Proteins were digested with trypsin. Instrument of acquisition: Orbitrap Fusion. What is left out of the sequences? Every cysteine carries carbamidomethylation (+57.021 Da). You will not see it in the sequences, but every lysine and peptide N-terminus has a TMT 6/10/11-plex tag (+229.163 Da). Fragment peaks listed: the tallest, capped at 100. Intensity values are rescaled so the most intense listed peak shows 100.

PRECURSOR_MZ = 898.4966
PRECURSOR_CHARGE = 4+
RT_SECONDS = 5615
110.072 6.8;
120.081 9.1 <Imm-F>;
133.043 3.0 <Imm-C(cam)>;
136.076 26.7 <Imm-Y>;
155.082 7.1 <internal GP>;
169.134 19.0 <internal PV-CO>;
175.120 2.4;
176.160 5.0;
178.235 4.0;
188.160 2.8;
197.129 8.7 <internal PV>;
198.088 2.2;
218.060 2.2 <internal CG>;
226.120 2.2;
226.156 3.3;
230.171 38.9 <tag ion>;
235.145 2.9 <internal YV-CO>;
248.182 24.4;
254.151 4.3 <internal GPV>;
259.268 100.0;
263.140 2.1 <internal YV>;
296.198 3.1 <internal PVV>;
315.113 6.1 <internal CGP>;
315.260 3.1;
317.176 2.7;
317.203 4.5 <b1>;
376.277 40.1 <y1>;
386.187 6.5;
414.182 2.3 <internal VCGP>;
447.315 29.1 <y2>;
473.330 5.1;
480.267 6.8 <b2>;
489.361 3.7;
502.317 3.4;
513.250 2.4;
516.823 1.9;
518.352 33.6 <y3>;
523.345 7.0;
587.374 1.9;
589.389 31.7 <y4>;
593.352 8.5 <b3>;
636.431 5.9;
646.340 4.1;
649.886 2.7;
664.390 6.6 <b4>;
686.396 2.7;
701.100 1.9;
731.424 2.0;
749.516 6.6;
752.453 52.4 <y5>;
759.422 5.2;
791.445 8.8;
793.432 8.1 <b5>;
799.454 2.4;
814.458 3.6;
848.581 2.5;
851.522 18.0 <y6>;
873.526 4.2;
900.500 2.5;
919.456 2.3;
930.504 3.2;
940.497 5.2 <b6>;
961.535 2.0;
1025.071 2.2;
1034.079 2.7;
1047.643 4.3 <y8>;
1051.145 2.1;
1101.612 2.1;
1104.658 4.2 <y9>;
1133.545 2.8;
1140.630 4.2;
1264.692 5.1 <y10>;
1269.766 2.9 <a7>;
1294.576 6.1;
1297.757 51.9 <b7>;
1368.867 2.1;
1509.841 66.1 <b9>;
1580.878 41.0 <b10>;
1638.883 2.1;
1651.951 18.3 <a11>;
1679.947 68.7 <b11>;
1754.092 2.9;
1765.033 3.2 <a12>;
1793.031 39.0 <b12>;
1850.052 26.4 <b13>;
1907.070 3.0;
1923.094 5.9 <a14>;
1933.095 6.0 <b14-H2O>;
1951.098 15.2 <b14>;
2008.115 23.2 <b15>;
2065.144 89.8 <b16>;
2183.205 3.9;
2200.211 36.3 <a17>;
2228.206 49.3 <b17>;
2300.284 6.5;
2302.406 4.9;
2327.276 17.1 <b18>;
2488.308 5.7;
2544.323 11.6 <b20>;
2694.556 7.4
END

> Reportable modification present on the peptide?
Negative.

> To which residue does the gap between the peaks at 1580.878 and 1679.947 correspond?
For a gap of 99.069, the match is valine (V), with residue mass 99.068.

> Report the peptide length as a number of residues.
Residues: 28.

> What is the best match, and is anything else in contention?
SYLAEFKPDAVIGTGGYVCGPVVYAAAK
Conf.: very high

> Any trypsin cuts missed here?
Missed sites: 0.

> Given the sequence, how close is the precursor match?
The calculated value is m/z 898.4939, and the resulting error is +3.1 ppm.